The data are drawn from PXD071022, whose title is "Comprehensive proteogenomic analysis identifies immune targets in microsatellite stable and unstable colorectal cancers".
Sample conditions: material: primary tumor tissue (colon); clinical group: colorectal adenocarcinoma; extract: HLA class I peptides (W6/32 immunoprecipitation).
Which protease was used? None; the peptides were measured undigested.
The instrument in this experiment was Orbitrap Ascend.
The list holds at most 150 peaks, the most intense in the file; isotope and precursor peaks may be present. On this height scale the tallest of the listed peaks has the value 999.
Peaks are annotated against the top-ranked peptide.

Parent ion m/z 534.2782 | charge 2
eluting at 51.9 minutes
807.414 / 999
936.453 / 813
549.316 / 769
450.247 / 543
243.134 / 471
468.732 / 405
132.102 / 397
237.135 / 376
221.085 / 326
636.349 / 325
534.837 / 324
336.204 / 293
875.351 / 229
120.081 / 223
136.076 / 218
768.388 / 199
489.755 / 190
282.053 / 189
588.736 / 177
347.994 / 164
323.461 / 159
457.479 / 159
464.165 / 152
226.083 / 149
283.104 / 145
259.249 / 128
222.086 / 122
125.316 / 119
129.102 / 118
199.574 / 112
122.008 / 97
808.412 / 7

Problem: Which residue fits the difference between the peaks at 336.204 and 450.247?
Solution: A gap of 114.043 fits asparagine (N), residue mass 114.043.

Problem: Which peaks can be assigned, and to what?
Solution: y1 +L 132.102; b2 +VH 237.135; b3 +V 336.204; b4 +N 450.247; b5 +V 549.316; b6 +S 636.349; b8 +GN 807.414; b9 +E 936.453; b9++ 468.732; y2-H2O 243.134; b8 iso1 808.412

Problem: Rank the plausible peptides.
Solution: VHVNVSGNEL
Certainty: 0.99
Not ruled out: nothing close